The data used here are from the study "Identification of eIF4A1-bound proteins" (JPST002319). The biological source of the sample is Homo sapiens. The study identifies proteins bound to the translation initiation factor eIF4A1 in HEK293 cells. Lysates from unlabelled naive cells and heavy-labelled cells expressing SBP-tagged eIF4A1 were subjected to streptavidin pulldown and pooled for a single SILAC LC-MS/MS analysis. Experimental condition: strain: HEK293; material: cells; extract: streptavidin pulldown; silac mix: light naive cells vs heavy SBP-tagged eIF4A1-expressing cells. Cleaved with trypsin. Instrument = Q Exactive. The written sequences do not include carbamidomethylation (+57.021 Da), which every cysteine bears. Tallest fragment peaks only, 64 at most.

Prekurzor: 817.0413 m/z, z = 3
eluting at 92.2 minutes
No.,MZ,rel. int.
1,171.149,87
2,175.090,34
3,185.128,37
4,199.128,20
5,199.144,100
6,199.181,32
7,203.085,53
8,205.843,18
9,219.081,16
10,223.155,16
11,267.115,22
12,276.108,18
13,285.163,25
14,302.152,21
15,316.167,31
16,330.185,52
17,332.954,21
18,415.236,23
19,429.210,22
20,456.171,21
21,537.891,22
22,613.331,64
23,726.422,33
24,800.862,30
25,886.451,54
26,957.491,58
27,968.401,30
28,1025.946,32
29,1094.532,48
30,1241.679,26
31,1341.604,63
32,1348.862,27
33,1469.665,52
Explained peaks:
  185.128 y1+ +R(+10.01)
  613.331 y6+
  726.422 y7+ +I
  886.451 y8+ +C
  957.491 y9+ +A
  1094.532 y10+ +H
  1341.604 y12+ +SC
  1469.665 y14+ +GA
  800.862 y15++ +M
  968.401 y18++ +GDY
  199.144 b2+ +VV
  330.185 b3+ +M
  171.149 a2+
  175.090 int(MA-CO)
  203.085 int(MA)
  302.152 int(VMA)
  415.236 int(VMAL)
  456.171 int(ASCH)
Top hit: VVMALGDYMGASCHACIGGTNVR(+10.01)
P(correct): 99%
Other candidates: none
Chemical formula: C94[13C]6H163N27[15N]4O32S4; Calculated mass: 2448.1046 Da; Mass error: -1.0 ppm; Explained intensity: 71%; Organism: Homo sapiens; Order not fixed by the main ion series: A4-L5, G6-Y8, G10-A11, S12-C13, G18-V22